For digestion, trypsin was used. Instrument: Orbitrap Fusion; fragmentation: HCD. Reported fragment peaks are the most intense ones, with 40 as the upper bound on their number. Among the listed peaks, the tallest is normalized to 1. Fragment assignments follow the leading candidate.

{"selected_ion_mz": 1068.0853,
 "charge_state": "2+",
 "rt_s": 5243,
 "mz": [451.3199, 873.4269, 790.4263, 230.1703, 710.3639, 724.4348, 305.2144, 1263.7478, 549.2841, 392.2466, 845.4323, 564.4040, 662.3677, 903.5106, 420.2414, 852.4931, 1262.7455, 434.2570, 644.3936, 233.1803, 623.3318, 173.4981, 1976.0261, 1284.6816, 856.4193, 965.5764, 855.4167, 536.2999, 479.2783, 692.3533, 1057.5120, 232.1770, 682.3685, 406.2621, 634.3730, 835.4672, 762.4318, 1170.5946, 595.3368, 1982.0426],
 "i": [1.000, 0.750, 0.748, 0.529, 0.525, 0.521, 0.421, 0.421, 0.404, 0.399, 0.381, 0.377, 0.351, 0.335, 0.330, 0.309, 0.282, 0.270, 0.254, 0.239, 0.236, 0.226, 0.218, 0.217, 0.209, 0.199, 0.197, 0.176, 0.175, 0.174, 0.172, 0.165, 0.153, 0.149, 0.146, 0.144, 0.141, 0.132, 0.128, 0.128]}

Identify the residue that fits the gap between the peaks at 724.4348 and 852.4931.
Observed 128.0583, residue mass 128.0586, matched to glutamine (Q).

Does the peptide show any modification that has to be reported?
Yes. To report: a TMTpro tag on the N-terminus, carbamidomethylation on C12 and a TMTpro tag on K14.

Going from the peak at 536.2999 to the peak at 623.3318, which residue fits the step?
Gap: 87.0319 | Match: serine (S) | Residue mass: 87.0320

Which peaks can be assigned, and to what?
451.3199: y1 +K[+304.2071], 564.4040: y2 +L, 724.4348: y3 +C[+57.0215], 852.4931: y4 +Q, 965.5764: y5 +L, 1262.7455: y8 +PSL, 392.2466: b1 +[+304.2071]-S, 479.2783: b2 +S, 536.2999: b3 +G, 623.3318: b4 +S, 710.3639: b5 +S, 873.4269: b6 +Y, 1057.5120: b8 +PS, 1170.5946: b9 +L, 835.4672: y4-NH3, 692.3533: b5-H2O, 855.4167: b6-H2O, 595.3368: a4, 682.3685: a5, 845.4323: a6, 305.2144: tag ion, 856.4193: b6-H2O isotope, 1263.7478: y8 isotope

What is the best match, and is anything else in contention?
1. [+304.2071]-SSGSSYPSLLQC[+57.0215]LK[+304.2071] (99%)

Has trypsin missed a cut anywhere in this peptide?
Missed cleavages: none.

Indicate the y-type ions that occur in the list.
y1, y2, y3, y4, y5 and y8.

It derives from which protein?
Trypsin (P00761, Sus scrofa), residues 134 to 147.